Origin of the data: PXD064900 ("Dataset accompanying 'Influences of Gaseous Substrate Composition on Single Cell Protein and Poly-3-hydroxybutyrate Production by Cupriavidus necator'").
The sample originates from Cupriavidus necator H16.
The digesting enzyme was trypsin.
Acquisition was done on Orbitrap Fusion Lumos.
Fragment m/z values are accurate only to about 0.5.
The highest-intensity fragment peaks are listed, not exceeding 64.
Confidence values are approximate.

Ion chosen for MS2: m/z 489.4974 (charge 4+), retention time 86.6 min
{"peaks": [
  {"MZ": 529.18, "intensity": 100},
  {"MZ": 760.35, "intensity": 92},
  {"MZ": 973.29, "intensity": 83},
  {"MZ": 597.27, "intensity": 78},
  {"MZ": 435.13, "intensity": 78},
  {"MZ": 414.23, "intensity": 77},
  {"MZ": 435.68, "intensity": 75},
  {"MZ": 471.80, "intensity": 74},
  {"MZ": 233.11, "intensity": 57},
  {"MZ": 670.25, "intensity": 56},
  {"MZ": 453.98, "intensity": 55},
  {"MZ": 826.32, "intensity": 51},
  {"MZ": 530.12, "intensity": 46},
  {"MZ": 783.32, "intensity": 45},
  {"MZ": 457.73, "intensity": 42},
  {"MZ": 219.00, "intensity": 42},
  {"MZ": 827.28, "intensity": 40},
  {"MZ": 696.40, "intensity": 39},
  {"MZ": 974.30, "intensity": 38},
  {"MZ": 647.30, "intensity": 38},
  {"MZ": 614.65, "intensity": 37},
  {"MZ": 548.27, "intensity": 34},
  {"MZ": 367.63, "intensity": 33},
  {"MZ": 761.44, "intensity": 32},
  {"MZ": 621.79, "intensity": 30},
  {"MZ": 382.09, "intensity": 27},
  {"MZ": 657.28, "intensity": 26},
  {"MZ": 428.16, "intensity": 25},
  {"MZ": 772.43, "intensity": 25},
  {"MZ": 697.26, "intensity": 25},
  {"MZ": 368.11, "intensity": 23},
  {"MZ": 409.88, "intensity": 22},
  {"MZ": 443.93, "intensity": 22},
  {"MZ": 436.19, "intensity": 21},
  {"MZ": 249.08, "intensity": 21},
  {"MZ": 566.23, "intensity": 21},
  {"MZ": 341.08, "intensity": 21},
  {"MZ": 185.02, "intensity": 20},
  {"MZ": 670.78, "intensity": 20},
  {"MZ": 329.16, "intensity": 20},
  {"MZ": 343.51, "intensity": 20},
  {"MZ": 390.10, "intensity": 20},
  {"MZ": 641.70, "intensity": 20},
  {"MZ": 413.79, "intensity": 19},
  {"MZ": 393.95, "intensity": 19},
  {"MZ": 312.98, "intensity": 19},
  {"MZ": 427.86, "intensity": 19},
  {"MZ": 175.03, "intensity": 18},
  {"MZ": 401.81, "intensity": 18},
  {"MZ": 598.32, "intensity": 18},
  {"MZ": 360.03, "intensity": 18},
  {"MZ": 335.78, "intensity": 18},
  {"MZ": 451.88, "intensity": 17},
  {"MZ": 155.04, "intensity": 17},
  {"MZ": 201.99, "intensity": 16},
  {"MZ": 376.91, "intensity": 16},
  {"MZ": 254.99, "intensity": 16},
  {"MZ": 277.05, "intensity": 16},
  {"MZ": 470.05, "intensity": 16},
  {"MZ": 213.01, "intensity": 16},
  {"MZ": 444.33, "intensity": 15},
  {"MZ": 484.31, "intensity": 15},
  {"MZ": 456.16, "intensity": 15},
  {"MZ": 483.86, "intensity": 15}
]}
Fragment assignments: 175.03 (y1 +R), 414.23 (y4 +AAP), 529.18 (y5 +D), 657.28 (y6 +K), 772.43 (y7 +D), 435.13 (y8^2 +P), 783.32 (y13^2), 614.65 (y15^3 +FE), 390.10 (b3 +IFE), 233.11 (a2), 329.16 (y9^3 or y6^2), 530.12 (y5 M+1)
Candidate peptides:
1) IFEVYRYDPDKDAAPR	confident, 99%
Modifications: none; Precursor mass error: +1.0 ppm; Matched intensity: 26%; Bonds covered: 8 of 15; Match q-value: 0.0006; Precursor neutral mass: 1953.960 Da; Residues whose order the peaks leave open: F2-E3, V4-D8, A13-P15